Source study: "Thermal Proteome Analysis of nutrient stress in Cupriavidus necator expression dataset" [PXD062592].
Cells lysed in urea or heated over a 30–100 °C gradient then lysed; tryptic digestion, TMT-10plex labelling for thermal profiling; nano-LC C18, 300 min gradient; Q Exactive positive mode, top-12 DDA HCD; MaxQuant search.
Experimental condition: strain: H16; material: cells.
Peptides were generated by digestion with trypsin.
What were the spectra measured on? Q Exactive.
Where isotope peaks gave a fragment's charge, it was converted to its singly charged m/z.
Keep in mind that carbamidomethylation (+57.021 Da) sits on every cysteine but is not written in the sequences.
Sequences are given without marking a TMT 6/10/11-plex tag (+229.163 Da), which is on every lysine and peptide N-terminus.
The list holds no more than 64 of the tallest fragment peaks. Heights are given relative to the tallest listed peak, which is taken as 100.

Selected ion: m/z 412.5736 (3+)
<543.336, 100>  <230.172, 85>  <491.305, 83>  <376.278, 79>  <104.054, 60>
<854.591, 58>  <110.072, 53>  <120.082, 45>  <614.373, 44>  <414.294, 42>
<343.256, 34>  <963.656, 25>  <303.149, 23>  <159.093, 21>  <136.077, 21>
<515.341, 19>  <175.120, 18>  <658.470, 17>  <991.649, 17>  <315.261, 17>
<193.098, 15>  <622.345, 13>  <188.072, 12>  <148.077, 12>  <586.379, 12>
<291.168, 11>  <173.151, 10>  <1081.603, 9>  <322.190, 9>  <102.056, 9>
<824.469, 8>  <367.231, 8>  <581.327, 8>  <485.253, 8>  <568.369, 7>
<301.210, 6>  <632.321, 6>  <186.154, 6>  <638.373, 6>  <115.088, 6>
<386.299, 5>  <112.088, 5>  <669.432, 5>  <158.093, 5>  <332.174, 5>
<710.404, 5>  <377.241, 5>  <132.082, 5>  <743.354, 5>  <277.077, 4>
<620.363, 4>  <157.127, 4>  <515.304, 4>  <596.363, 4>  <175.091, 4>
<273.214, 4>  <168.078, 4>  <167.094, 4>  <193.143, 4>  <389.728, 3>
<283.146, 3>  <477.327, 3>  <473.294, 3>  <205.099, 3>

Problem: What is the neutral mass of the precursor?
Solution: That works out to 1234.699 Da: (m/z − 1.00728) × 3.

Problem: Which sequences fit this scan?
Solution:
#1 IAEAMDK (firm, 98%)

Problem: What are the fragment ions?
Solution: [(102.06, "imm E"), (104.05, "imm M"), (230.17, "tag ion"), (315.26, "a1"), (343.26, "b1"), (376.28, "y1"), (386.30, "a2"), (414.29, "b2"), (473.29, "y2-H2O"), (491.31, "y2"), (515.34, "a3"), (543.34, "b3"), (586.38, "a4"), (596.36, "b4-H2O"), (614.37, "b4"), (622.35, "y3")]

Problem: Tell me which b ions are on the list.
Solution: b1, b2, b3 and b4.

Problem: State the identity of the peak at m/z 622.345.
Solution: m/z: 622.345 | Ion: y3 | Description: the last 3 residues (MDK), charge 1+